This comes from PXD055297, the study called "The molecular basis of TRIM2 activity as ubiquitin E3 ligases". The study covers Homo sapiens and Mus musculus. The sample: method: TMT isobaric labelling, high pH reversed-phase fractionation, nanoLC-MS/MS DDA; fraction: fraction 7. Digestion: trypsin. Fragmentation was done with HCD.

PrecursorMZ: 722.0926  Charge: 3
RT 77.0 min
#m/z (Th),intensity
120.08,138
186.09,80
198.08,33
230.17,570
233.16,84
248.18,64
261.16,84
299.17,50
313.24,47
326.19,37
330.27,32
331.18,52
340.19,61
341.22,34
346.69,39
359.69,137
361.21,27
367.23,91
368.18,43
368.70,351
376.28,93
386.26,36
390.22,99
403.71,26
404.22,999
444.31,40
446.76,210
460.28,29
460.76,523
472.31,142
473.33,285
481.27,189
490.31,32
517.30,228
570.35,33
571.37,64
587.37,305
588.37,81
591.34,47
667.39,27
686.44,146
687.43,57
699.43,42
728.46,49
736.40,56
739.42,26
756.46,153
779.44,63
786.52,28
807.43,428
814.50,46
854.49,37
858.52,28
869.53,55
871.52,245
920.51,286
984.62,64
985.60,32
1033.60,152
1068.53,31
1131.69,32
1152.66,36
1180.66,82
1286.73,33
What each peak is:
473.33 → y2 +K[+229.1629]P
587.37 → y3 +N
686.44 → y4 +V
814.50 → y5 +Q
871.52 → y6 +G
367.23 → b1 +[+229.1629]-H
481.27 → b2 +N
340.19 → b4²⁺ +PT
736.40 → b5 +G
368.70 → b5²⁺
807.43 → b6 +A
404.22 → b6²⁺
920.51 → b7 +I
460.76 → b7²⁺
1033.60 → b8 +L
517.30 → b8²⁺
1180.66 → b9 +F
570.35 → y3-NH3
854.49 → y6-NH3
331.18 → b4-H2O²⁺
359.69 → b5-H2O²⁺
779.44 → a6
186.09 → int(GQ)
233.16 → int(LF-CO)
261.16 → int(LF)
299.17 → int(LGQ)
444.31 → int(NK[+229.1629]-CO)
472.31 → int(NK[+229.1629])
699.43 → int(QVNK[+229.1629])
120.08 → immonium F
230.17 → tag ion
Candidates, best first:
#1 [+229.1629]-HNPTGAILFLGQVNK[+229.1629]P (99%)
Mods: a TMT 6/10/11-plex tag on the N-terminus and a TMT 6/10/11-plex tag on K15 | Chemical formula: C94[13C]8H164N24[15N]2O25 | Precursor mass error: -0.5 ppm | Matched intensity: 78% | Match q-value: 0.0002 | From protein: Glia-derived nexin (Serpine2, Q07235) | Position in protein: 382-397 | Taxon: Mus musculus